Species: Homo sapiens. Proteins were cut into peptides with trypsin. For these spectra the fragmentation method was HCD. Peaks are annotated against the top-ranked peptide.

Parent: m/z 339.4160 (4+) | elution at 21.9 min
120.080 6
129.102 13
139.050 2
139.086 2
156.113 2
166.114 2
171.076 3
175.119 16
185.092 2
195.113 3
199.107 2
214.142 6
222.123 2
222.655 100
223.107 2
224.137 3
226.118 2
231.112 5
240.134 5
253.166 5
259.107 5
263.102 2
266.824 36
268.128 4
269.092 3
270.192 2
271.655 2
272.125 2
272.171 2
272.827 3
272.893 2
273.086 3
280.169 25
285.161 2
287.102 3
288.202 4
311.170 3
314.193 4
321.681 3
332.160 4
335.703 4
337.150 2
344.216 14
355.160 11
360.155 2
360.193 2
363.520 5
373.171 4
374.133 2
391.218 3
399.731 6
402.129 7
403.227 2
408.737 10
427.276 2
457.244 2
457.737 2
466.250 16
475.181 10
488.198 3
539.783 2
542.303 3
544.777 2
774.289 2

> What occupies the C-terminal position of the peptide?
It is arginine (R).

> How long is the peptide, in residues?
10 residues.

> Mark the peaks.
{"y(3) 2+": 222.655, "y(4) 2+": 280.169, "y(7) 2+": 466.250, "y(1)": 175.119, "y(5) 2+": 344.216, "int. DEK-H2O": 355.160, "b(4)-CH4SO": 475.181, "y(6) 2+": 408.737, "y(6)-H2O 2+": 399.731, "imm. F": 120.080, "y(3)-NH3 2+": 214.142, "int. DEK": 373.171, "y(5)-NH3 2+": 335.703, "y(2)-NH3": 314.193, "y(4)-NH3": 542.303, "y(7) 3+": 311.170, "y(6) 3+": 272.827, "int. DEKD": 488.198, "b(3)-CH4SO": 360.155, "int. LR": 270.192, "y(4)-NH3 2+": 271.655, "y(7)-NH3 2+": 457.737, "y(7)-H2O 2+": 457.244, "y(8) 3+": 360.193, "y(3)-NH3": 427.276, "y(8) 2+": 539.783, "int. FD": 263.102, "y(2) 2+": 166.114}

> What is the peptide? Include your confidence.
M(ox)EFDEKDLRR, probability 99%